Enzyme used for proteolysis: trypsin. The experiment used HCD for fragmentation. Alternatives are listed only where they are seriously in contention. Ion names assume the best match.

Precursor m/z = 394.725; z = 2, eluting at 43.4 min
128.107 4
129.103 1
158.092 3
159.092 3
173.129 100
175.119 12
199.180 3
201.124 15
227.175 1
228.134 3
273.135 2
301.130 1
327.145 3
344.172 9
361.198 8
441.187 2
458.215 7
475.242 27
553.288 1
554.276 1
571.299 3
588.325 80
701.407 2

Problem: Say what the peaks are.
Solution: 175.119 y_1+ +R, 361.198 y_2+ +W, 475.242 y_3+ +N, 588.325 y_4+ +L, 701.407 y_5+ +L, 201.124 b_2+ +SL, 158.092 y_1-NH3+, 344.172 y_2-NH3+, 458.215 y_3-NH3+, 571.299 y_4-NH3+, 173.129 a_2+, 199.180 internal LL-CO, 227.175 internal LL, 228.134 internal LN, 273.135 internal NW-CO, 301.130 internal NW, 159.092 immonium W

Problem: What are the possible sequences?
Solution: SLLNWR (very high, 99%)

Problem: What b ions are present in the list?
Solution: b2.

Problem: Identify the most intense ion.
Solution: The peak at m/z 173.129 is the ion a_2+, which here means the first 2 residues (SL), charge 1+, minus CO.

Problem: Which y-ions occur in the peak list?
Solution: y1, y2, y3, y4 and y5.

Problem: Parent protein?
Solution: pre-rRNA 2'-O-ribose RNA methyltransferase FTSJ3 (FTSJ3, Q8IY81), residues 307 to 312 (other genes whose proteins hold it: 1).